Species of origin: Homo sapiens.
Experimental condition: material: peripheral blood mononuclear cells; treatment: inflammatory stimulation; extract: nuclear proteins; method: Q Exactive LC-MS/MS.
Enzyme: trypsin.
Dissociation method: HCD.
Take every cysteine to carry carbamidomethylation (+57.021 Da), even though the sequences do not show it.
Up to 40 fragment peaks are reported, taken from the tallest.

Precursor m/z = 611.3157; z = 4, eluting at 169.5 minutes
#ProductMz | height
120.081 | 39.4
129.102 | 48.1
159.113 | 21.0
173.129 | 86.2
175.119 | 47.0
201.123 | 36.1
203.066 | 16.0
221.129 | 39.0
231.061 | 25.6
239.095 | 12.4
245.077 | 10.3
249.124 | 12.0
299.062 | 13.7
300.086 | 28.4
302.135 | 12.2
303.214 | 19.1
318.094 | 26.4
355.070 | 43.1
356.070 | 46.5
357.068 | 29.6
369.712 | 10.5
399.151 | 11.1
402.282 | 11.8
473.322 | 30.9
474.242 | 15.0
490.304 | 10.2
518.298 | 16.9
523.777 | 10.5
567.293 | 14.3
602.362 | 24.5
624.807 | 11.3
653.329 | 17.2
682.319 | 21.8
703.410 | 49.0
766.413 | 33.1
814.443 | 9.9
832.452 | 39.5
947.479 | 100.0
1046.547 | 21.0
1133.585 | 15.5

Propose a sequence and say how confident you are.
TFKEFLLSLDDSVDETEAVKR (99%)

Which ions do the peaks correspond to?
y1 (175.12) | y2 (303.21) | y3 (402.28) | y4 (473.32) | y5 (602.36) | y6 (703.41) | y7 (832.45) | y8 (947.48) | y8 2+ (474.24) | y9 (1046.55) | y9 2+ (523.78) | y10 (1133.59) | y10 2+ (567.29) | y11 2+ (624.81) | y12 2+ (682.32) | b2 (249.12) | b5 (653.33) | b6 (766.41) | y7-H2O (814.44) | a2 (221.13) | int LS-CO (173.13) | int LS (201.12) | int DS (203.07) | int DD (231.06) | int DE (245.08) | int DSV (302.14) | int DDS (318.09) | int KEFL (518.30) | imm F (120.08)